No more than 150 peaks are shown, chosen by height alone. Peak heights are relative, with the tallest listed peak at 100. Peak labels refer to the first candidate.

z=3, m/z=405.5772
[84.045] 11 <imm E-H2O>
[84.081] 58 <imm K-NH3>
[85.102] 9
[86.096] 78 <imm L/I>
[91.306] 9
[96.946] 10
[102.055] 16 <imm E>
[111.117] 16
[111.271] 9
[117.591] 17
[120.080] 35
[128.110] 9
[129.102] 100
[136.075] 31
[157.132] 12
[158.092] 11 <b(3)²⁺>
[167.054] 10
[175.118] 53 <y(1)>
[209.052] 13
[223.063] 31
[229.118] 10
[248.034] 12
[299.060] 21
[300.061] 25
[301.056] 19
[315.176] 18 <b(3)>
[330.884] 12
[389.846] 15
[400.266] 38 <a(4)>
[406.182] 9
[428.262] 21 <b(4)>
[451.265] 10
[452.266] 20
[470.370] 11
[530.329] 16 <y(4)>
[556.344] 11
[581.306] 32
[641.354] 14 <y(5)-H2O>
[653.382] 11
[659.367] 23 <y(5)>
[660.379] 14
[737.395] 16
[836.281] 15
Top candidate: RSALKEELLR
Reliability: 99%
Theoretical neutral mass: 1213.7143 Da
Bond coverage: 5 of 9
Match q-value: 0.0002
Protein match: CHASE3 domain-containing protein (NITMOv2_4532, A0A0K2GJ01)
Position in protein: 46-55

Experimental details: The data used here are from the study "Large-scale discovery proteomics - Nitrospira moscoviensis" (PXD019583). The analysed material came from Nitrospira moscoviensis. The sample: run type: fraction series; strain: M-1; genome: NZ_CP011801.1; material: cells; medium: NOB mineral salts medium with nitrite; setting: membrane bioreactor, steady state; extract: soluble protein fraction, high pH reversed-phase fractionated; fraction: high pH fraction 8. Proteolysis: trypsin. The peptides were measured on Q Exactive.